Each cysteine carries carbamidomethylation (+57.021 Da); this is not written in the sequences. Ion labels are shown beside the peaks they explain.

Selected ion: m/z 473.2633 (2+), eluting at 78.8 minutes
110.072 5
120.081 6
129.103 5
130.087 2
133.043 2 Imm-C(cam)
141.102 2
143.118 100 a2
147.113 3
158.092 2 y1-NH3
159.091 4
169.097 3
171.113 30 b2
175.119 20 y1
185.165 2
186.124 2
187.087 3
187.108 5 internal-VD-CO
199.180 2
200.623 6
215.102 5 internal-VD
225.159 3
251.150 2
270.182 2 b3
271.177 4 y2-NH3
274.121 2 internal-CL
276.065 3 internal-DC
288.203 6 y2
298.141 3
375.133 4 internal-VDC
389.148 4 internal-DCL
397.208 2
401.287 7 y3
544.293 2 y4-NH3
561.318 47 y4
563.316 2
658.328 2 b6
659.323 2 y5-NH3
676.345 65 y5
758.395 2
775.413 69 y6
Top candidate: GIVDCLIR
Confidence in the match: high
Next best: none
Mods: only the fixed ones
Bonds covered: 6 of 7
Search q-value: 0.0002
Organism: Tenebrio molitor

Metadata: Sample origin: Tenebrio molitor. The sample: material: ovary; time: 1 days post-eclosion. The peptides come from proteins digested with trypsin. Fragmentation: HCD; instrument: Q Exactive HF.